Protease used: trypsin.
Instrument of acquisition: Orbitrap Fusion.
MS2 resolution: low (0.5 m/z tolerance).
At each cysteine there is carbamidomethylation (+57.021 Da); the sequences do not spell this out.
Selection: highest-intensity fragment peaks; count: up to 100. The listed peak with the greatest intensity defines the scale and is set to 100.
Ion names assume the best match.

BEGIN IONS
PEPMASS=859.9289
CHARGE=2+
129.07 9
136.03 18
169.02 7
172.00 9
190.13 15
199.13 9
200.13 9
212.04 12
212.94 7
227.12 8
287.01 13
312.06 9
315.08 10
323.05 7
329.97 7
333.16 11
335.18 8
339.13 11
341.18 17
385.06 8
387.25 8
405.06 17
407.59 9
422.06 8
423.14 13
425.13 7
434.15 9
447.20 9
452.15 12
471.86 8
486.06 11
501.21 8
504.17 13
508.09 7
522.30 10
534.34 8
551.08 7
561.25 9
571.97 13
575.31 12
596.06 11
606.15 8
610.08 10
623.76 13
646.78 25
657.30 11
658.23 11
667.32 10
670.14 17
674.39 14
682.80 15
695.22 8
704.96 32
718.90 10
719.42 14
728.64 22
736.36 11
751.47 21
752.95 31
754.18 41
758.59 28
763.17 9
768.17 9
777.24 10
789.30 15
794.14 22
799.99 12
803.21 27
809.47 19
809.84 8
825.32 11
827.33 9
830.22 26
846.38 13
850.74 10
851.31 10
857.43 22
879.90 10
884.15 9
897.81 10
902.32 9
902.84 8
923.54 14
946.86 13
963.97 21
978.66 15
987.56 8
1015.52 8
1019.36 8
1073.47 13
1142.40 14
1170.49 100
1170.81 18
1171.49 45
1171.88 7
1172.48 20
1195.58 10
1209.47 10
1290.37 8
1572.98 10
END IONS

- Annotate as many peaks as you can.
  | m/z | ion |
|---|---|
| 333.16 | y3 +GTR |
| 561.25 | y5 +VE |
| 674.39 | y6 +I |
| 1170.49 | y10 |
| 752.95 | y13²⁺ +NGY |
| 851.31 | prec-H2O²⁺ |
| 136.03 | imm Y |

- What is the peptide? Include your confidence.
  VDNGYPNVWIVEGTR [secure, 99%]

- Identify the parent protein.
  Methyltransferase type 11 domain-containing protein (Tery_1495, Q115P2), residues 178 to 192.

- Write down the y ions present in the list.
  y3, y5, y6, y10 and y13.